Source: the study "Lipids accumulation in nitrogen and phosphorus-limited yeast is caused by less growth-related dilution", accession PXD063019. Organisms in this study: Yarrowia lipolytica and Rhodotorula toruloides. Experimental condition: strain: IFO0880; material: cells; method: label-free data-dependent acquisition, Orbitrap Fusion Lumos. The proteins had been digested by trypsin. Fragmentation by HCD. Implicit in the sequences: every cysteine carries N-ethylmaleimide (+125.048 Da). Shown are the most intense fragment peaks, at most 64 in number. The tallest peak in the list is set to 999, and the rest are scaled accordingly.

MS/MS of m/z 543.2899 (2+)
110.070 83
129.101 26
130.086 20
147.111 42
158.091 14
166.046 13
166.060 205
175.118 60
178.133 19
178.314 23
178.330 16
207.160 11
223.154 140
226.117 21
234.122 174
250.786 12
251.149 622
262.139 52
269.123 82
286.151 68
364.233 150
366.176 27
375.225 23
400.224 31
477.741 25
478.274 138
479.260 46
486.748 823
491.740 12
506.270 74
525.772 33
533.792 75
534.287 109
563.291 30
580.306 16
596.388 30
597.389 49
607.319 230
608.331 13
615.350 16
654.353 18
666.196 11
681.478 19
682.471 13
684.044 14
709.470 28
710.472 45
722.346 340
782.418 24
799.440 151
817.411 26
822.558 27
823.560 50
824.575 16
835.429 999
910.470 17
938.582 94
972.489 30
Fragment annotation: imm. H = 110.070 | y1-NH3 = 158.091 | y1 = 175.118 | a2 = 223.154 | b2 = 251.149 | b3 = 364.233 | int. HLD = 366.176 | y8-H2O 2+ = 477.741 | b4 = 479.260 | y8 2+ = 486.748 | y4 = 506.270 | precursor-H2O 2+ = 534.287 | b5 = 580.306 | y5 = 607.319 | y6 = 722.346 | y7-H2O = 817.411 | y7 = 835.429 | y8 = 972.489
Peptide matches:
* IHLDTPFSR - 99%
Theoretical neutral mass: 1084.5665 Da
Precursor error: -1.2 ppm
Intensity explained: 68%
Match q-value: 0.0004
Stretches of unproven order: P6-S8
Probable second peptide in the scan: RVVLQILDK (2+, m/z 542.35): y1 = 147.111 | y2 = 262.139 | y3 = 375.225 | b5 = 596.388 | b6 = 709.470 | b7 = 822.558